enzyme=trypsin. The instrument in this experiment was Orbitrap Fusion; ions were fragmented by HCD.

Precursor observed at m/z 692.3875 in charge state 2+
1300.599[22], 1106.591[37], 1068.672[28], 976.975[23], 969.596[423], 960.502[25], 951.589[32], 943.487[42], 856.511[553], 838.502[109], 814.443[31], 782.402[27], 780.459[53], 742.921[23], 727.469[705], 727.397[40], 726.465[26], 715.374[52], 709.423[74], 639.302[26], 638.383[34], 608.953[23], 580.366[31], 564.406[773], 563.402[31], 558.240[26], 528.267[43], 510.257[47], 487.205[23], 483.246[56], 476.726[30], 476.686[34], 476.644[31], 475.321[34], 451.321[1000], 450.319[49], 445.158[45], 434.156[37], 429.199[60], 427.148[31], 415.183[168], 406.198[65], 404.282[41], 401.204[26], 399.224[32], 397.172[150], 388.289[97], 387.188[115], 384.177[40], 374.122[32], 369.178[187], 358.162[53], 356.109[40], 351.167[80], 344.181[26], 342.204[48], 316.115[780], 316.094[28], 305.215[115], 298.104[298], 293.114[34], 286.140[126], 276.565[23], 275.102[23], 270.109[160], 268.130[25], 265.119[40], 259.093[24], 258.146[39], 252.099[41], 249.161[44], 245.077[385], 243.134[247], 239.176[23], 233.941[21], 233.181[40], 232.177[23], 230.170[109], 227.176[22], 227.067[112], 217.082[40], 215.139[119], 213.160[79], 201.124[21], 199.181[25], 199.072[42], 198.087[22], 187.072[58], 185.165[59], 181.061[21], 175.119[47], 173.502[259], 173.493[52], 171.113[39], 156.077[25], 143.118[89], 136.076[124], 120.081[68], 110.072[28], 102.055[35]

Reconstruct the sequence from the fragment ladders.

Precursor at m/z 692.3875 and 2+, hence neutral mass 1382.760 Da.

Stepping through the y ions from the C-terminus, beginning from water plus a proton (19.018):
y1 451.321: +432.303 = K(+304.21)
y2 564.406: +113.085 = L/I
y3 727.469: +163.063 = Y
y4 856.511: +129.042 = E
y5 969.596: +113.085 = L/I
y6 1068.672: +99.076 = V
MH+ minus the last y ion: 315.10 = an unassigned stretch

b ladder, read from the N-terminal end, beginning with a proton (1.007):
b2 245.077: +244.070 = a gap consistent with D + E, or M(+15.99) + P
b3 316.115: +71.038 = A
b4 415.183: +99.068 = V
b5 528.267: +113.084 = L/I

Putting the steps together: <244.070>AVLEYLK(tmtpro). This is not a full sequence. Each L may be isoleucine.

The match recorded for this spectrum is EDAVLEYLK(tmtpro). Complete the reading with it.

244.070: ED, 244.070 by calculation
The peptide's calculated mass is 1382.762 Da.

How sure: very strong
Ion assignments:
- 451.321: y1
- 316.115: b3
- 564.406: y2
- 727.469: y3
- 856.511: y4
- 969.596: y5
- 245.077: b2
- 298.104: b3-H2O
- 243.134: internal LE
- 415.183: b4
- 397.172: b4-H2O
- 286.140: internal DAV
- 136.076: immonium Y
- 215.139: internal LE-CO
- 305.215: whole tag
- 387.188: a4
- 227.067: b2-H2O
- 838.502: y4-H2O
- 143.118: internal AV-CO
- 213.160: internal VL
- 406.198: internal LEY
- 185.165: internal VL-CO
- 187.072: internal DA
- 342.204: internal VLE
- 510.257: b5-H2O
- 528.267: b5
- 265.119: internal EY-CO
- 217.082: a2
- 171.113: internal AV
- 102.055: a1
- 293.114: internal EY
- 399.224: internal DAVL
- 951.589: y5-H2O
- 1068.672: y6
- 639.302: b6-H2O
- 275.102: internal EY-H2O